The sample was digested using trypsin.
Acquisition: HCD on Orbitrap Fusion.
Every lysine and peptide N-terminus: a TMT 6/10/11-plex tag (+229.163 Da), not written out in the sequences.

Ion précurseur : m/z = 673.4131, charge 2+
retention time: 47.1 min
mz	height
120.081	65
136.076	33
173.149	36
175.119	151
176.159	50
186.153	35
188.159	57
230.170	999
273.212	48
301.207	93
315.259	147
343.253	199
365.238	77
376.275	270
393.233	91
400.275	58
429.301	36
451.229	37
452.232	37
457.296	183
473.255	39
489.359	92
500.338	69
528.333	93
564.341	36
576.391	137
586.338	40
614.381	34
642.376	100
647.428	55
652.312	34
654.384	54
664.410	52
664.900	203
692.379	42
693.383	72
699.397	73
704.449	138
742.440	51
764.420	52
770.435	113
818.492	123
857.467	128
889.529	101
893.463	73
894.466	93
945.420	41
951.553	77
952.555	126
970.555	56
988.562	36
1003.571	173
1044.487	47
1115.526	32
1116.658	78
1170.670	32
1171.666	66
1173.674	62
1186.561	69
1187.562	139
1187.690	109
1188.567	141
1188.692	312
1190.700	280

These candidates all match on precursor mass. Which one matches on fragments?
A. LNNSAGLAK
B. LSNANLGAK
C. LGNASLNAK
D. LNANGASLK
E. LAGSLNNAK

Select D (LNANGASLK).

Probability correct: 0.99
Fragment annotation: {"intact tag": 230.17, "a(1)": 315.26, "b(1)": 343.25, "y(1)": 376.28, "a(2)": 429.30, "b(2)": 457.30, "y(2)": 489.36, "a(3)": 500.34, "b(3)": 528.33, "y(3)": 576.39, "a(4)": 614.38, "b(4)": 642.38, "y(4)": 647.43, "p-H2O 2+": 664.41, "p-NH3 2+": 664.90, "b(5)": 699.40, "y(5)": 704.45, "a(6)": 742.44, "b(6)": 770.44, "y(6)": 818.49, "b(7)": 857.47, "y(7)": 889.53, "b(8)": 970.56, "y(8)": 1003.57}